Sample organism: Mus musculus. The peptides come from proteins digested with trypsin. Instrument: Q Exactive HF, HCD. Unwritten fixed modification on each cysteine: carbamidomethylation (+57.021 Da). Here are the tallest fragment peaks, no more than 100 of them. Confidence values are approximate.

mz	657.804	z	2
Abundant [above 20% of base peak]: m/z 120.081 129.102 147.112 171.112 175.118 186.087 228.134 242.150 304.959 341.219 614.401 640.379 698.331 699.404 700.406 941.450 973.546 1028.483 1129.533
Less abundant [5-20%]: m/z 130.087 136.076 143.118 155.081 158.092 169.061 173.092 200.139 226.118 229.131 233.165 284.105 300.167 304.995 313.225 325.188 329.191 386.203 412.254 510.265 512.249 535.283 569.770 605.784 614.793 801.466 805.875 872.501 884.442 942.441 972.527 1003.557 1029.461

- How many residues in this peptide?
  12 residues in total.

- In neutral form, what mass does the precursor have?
  It is 1313.593 Da, since (m/z − 1.00728) × 2 gives that value.

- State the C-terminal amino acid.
  R, that is, arginine.

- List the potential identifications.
  GQTSGSVWSSYR (high)

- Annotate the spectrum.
  immonium Y 136.076, a2 158.092, b2-NH3 169.061, y1 175.118, b2 186.087, y4 512.249, y5 698.331, y7 884.442, y8 941.450, y9 1028.483, y10 1129.533

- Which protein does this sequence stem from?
  DDB1- and CUL4-associated factor 15 (Dcaf15, Q6PFH3), residues 541 to 552.

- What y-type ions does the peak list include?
  y1, y4, y5, y7, y8, y9 and y10.